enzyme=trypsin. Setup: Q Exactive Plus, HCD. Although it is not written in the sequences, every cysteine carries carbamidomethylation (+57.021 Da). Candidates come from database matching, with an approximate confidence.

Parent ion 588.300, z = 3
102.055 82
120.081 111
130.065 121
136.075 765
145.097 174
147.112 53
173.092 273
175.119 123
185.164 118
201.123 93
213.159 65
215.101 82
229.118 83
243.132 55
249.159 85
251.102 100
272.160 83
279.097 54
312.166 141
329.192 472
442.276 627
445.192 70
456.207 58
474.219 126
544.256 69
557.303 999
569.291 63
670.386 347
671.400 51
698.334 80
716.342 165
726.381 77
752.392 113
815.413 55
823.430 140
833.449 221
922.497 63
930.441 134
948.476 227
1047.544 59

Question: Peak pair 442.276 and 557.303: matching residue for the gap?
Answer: The gap is 115.027, which matches aspartate (D), residue mass 115.027.

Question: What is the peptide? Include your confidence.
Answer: TAVSDIEVDYIDLPGR - confident

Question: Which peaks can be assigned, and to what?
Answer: 175.119: y1, 329.192: y3, 442.276: y4, 557.303: y5, 670.386: y6, 833.449: y7, 948.476: y8, 1047.544: y9, 173.092: b2, 272.160: b3, 474.219: b5, 716.342: b7, 815.413: b8, 930.441: b9, 312.166: y3-NH3, 456.207: b5-H2O, 569.291: b6-H2O, 698.334: b7-H2O, 145.097: a2, 201.123: int. DI-CO, 215.101: int. VD, 229.118: int. DI, 243.132: int. IE, 251.102: int. DY-CO, 279.097: int. DY, 445.192: int. SDIE, 102.055: Imm-E, 136.075: Imm-Y
Looks chimeric with: VIEAGANALVAGSAVYGAK [z=3] - 147.112: y1, 213.159: b2, 726.381: b8, 752.392: y8, 823.430: y9, 922.497: y10